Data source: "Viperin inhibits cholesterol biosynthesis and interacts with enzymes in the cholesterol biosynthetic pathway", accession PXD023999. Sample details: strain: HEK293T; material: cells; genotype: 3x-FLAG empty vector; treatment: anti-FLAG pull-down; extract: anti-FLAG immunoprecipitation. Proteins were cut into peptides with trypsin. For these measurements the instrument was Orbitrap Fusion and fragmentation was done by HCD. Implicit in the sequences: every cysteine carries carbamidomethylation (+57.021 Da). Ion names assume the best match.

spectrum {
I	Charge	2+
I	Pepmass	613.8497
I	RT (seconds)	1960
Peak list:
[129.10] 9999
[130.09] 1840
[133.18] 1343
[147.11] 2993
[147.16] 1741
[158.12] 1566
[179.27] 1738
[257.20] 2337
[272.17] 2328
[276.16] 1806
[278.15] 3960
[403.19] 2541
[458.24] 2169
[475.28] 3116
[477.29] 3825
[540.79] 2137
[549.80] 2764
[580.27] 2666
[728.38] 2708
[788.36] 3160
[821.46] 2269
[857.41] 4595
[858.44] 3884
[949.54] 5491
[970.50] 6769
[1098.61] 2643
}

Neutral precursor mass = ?
Neutral mass: 1225.685 Da; formula: (m/z − 1.00728) × 2.

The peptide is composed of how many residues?
The peptide is 10 residues long.

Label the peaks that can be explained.
y(1)-H2O	129.10
y(1)-NH3	130.09
y(1)	147.11
b(2)	257.20
y(2)	278.15
b(8)^2	475.28
b(9)^2	540.79
y(9)^2	549.80
y(6)	728.38
y(7)	857.41
b(8)	949.54
y(8)	970.50
y(9)	1098.61

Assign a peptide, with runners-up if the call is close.
KKIEHDVVMK
Match probability: 99%
Other possibilities: none